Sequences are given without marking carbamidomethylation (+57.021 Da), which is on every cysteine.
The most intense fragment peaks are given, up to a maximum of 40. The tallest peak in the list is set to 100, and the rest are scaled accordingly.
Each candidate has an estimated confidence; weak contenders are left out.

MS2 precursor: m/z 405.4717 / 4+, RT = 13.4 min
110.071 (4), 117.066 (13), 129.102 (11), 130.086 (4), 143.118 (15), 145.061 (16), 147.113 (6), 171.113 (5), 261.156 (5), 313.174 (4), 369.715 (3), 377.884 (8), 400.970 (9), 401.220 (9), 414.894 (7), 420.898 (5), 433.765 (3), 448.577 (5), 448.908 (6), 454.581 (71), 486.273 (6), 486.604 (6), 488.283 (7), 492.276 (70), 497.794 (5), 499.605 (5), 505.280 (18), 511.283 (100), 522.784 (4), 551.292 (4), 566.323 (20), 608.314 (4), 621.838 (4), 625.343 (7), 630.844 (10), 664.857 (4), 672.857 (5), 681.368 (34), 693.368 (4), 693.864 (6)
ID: SGLTEHQKIHNINK 99%
Modifications: none | Precursor error: -0.6 ppm | Neutral mass: 1617.858 Da | Stretches of unproven order: N11-I12
Marked peaks: 110.071 [immonium H], 117.066 [a2], 129.102 [y1-H2O], 130.086 [y1-NH3], 143.118 [int. GL-CO], 145.061 [b2], 147.113 [y1], 171.113 [int. GL], 261.156 [y2], 313.174 [y5++], 369.715 [y6++], 377.884 [y9+++], 400.970 [parent-H2O++++], 401.220 [parent-H2O++++ 13C], 420.898 [y10+++], 433.765 [y7++], 454.581 [y11+++], 488.283 [y4], 492.276 [y12+++], 497.794 [y8++], 511.283 [y13+++], 566.323 [y9++], 608.314 [y5-NH3], 621.838 [y10-H2O++], 625.343 [y5], 630.844 [y10++], 672.857 [y11-NH3++], 681.368 [y11++]

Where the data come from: Sample conditions: run type: standard. The data were collected using HCD fragmentation. No biological sample was used; the peptides were synthesised.